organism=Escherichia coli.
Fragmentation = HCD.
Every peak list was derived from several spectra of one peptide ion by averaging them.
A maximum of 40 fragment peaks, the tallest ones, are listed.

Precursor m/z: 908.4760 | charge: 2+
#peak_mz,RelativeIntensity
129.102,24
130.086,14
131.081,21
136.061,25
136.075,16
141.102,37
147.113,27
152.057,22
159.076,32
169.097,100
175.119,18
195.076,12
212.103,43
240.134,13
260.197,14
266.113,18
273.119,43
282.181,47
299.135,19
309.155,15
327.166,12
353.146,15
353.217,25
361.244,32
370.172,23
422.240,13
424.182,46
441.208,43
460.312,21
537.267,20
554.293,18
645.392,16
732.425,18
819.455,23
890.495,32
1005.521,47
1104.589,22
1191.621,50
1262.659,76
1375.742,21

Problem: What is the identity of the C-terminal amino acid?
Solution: Lysine, symbol K.

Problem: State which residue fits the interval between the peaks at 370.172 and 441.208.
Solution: It works out to 71.036, which fits alanine (A) (residue mass 71.037).

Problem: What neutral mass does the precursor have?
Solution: From (m/z − 1.00728) × 2 we get 1814.937 Da.

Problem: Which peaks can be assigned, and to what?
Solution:
147.113	y1
260.197	y2
361.244	y3
460.312	y4
645.392	y6
732.425	y7
819.455	y8
890.495	y9
1005.521	y10
1104.589	y11
1191.621	y12
1262.659	y13
1375.742	y14
159.076	b2
273.119	b3
370.172	b4
441.208	b5
554.293	b6
129.102	y1-H2O
130.086	y1-NH3
353.146	b4-NH3
424.182	b5-NH3
537.267	b6-NH3
131.081	a2
141.102	internal PA-CO
169.097	internal PA
212.103	internal NP
282.181	internal PAI
353.217	internal PAIA

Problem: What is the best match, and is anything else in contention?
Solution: {"SANPAIASVDASSGQVTLK": "99%"}

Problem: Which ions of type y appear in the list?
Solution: y1, y2, y3, y4, y6, y7, y8, y9, y10, y11, y12, y13 and y14.